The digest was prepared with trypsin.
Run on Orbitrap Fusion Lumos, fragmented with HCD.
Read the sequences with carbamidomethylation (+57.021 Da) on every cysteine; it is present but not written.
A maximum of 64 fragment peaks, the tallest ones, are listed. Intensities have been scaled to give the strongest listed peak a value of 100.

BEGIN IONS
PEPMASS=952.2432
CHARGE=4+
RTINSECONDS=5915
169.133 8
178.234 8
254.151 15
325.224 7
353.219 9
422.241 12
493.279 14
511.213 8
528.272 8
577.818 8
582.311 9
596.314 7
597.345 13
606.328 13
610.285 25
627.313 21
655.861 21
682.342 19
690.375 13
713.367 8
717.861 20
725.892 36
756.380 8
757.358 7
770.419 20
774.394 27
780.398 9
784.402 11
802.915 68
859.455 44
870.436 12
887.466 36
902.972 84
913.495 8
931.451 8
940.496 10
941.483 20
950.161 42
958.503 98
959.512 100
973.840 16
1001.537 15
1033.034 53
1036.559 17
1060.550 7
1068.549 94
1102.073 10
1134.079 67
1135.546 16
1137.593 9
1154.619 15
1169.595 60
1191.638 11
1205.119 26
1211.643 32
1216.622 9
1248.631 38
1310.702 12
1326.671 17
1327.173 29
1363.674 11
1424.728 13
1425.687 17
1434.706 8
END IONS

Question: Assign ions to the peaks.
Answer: internal PVG at 254.151; internal PVGV at 353.219; b6-NH3 at 511.213; y10++ at 596.314; y5 at 597.345; b7-NH3 at 610.285; b7 at 627.313; y12++ at 682.342; y13++ at 717.861; y21+++ at 756.380; b8-NH3 at 757.358; y14++ at 774.394; y15++ at 802.915; y16++ at 859.455; b9-NH3 at 870.436; b9 at 887.466; y17++ at 902.972; b10-H2O at 940.496; b10-NH3 at 941.483; y28+++ at 950.161; b10 at 958.503; y18++ at 959.512; y29+++ at 973.840; y19++ at 1033.034; y31+++ at 1060.550; y20++ at 1068.549; y21-CH4SO++ at 1102.073; y21++ at 1134.079; b12-NH3 at 1137.593; b12 at 1154.619; y22++ at 1169.595; y10 at 1191.638; y23++ at 1205.119; b13 at 1211.643; y24-CH4SO++ at 1216.622; y24++ at 1248.631; b14 at 1310.702; y26++ at 1326.671; y26++ iso1 at 1327.173; y12 at 1363.674; y28++ at 1424.728; y13 at 1434.706

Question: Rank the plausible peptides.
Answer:
* VGAADNVFLAPVGVSAAMAM(ox)LSLGLAGDTHQEVHTALR: 98%

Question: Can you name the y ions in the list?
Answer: y5, y10, y12, y13, y14, y15, y16, y17, y18, y19, y20, y21, y22, y23, y24, y26, y28, y29 and y31.

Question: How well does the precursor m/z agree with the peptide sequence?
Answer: The expected m/z is 952.2396, making the error +3.8 ppm.

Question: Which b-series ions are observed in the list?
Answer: b7, b9, b10, b12, b13 and b14.

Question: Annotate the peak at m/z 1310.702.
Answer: That peak, m/z 1310.702, is b14: the first 14 residues (VGAADNVFLAPVGV), charge 1+.